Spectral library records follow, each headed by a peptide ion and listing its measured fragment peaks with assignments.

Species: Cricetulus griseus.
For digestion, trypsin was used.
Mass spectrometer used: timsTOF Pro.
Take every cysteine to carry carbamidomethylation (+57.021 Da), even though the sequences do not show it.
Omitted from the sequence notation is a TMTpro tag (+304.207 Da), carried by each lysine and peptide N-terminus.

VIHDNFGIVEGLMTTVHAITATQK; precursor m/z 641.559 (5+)
110.073	100	imm H
120.081	11	imm F
136.087	8	?
143.119	8	?
164.090	6	?
169.080	6	?
181.110	16	?
185.089	13	?
209.107	12	?
215.087	6	?
235.118	6	?
251.152	35	int(IH)
253.094	5	int(HD)
255.250	46	?
257.256	50	?
259.262	52	?
263.278	44	?
265.284	51	?
309.183	7	?
313.221	6	?
331.122	10	?
345.224	8	?
404.284	9	b1
451.320	15	y1
517.366	19	b2
562.347	7	y2-NH3
579.372	9	y2
654.429	8	b3
769.451	16	b4
855.446	6	?
883.495	29	b5
985.562	5	?
1002.570	13	y16^2+
1030.564	13	b6
1070.556	10	b7-NH3
1087.591	71	b7
1172.659	13	?
1200.670	24	b8
1299.728	7	b9
1485.793	14	b11
ID confidence: 99%